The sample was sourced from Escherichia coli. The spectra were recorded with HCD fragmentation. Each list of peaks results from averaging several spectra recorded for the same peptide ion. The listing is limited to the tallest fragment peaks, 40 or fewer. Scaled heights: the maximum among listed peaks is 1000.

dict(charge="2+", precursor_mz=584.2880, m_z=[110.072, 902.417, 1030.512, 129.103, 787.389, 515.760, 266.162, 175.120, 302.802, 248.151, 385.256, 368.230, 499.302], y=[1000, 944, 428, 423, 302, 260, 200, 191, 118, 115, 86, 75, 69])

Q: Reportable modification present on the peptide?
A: Yes. Modification(s): carbamidomethylation on C4.

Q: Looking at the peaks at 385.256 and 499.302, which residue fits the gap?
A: It works out to 114.046, which fits asparagine (N) (residue mass 114.043).

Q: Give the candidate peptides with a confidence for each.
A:
* HKDC[Carbamidomethyl]QNPLR [high]

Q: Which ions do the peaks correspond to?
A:
110.07: Imm-H
175.12: y1
248.15: b2-H2O
266.16: b2
368.23: y3-NH3
385.26: y3
499.30: y4
515.76: y8++
787.39: y6
902.42: y7
1030.51: y8

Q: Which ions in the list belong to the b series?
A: b2.

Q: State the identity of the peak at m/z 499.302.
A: m/z 499.302 is identified as y4, representing the last 4 residues (NPLR), charge 1+.

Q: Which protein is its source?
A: Guanosine-inosine kinase (gsk, P0AEW6), residues 327 to 335.